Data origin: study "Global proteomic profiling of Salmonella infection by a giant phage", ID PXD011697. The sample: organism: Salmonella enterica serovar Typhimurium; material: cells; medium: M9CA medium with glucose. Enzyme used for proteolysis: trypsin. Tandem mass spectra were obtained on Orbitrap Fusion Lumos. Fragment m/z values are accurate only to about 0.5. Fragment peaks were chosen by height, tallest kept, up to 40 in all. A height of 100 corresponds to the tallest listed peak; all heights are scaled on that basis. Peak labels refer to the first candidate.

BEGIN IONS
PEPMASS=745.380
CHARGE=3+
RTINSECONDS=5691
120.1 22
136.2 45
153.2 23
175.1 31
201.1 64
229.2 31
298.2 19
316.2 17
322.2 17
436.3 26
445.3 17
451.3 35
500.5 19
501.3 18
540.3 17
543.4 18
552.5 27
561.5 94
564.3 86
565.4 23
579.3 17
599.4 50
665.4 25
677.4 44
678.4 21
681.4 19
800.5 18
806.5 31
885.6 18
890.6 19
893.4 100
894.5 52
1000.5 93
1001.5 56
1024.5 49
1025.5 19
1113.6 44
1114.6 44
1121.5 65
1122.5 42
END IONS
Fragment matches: 175.1 (y1 +R); 322.2 (y2 +F); 436.3 (y3 +N); 677.4 (y5 +LQ); 806.5 (y6 +E); 893.4 (y7 +S); 1024.5 (y8 +M); 1121.5 (y9 +P); 561.5 (y9++); 201.1 (b2 +SL); 451.3 (b4 +LH); 665.4 (b6 +LT); 885.6 (b8 +GY); 1000.5 (b9 +D); 500.5 (b9++); 1113.6 (b10 +L); 552.5 (y9-H2O++); 564.3 (y4 or b5); 120.1 (Imm-F); 136.2 (Imm-Y); 678.4 (y5 isotope); 894.5 (y7 isotope); 1001.5 (b9 isotope); 1025.5 (y8 isotope); 1122.5 (y9 isotope)
Likeliest peptide: SLLHLTGYDLPMSELQNFR (prob. 99%)
PTMs: none
Molecular formula: C100H156N26O30S
Explained intensity: 76%
Backbone bonds with an ion: 13 of 18
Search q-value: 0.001
Observed mass: 2233.118 Da
Residues the ladder does not order: S1-L2, L3-H4, L5-T6, G7-Y8, L15-Q16